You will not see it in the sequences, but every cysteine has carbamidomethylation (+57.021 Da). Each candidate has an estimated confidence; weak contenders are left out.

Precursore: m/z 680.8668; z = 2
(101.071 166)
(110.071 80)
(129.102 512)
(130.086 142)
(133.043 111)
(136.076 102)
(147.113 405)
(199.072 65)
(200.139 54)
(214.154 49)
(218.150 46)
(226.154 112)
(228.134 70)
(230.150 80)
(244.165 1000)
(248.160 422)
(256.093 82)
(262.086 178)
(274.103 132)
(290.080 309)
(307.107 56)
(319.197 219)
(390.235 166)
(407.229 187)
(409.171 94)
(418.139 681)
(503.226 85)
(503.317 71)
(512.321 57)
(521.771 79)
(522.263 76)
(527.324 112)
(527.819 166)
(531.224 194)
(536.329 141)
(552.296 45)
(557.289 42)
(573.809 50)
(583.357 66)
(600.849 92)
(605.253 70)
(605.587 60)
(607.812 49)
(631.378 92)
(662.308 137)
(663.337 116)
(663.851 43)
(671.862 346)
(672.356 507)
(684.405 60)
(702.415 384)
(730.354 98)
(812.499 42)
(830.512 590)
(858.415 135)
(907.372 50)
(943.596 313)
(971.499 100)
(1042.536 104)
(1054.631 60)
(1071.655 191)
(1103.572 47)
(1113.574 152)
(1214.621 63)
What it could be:
1) CEQIKAQIAATK - 0.99
Chemical formula: C57H101N17O19S
Calculated mass: 1359.7180 Da
Precursor mass error: +0.7 ppm
Share of listed intensity explained: 73%
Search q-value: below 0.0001
Fragment assignments:
mz,ion
147.113,y1
248.160,y2
319.197,y3
390.235,y4
503.317,y5
631.378,y6
702.415,y7
830.512,y8
943.596,y9
1071.655,y10
536.329,y10²⁺
600.849,y11²⁺
290.080,b2
418.139,b3
531.224,b4
730.354,b6
858.415,b7
971.499,b8
1042.536,b9
521.771,b9²⁺
1113.574,b10
557.289,b10²⁺
1214.621,b11
607.812,b11²⁺
129.102,y1-H2O
130.086,y1-NH3
230.150,y2-H2O
684.405,y7-H2O
812.499,y8-H2O
1054.631,y10-NH3
527.324,y10-H2O²⁺
527.819,y10-NH3²⁺
133.043,a1
262.086,a2
503.226,a4
671.862,p-H2O²⁺
672.356,p-NH3²⁺
200.139,int. KA
101.071,immonium Q

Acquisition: The peptides come from proteins digested with trypsin. These are HCD spectra acquired on Orbitrap Exploris 480.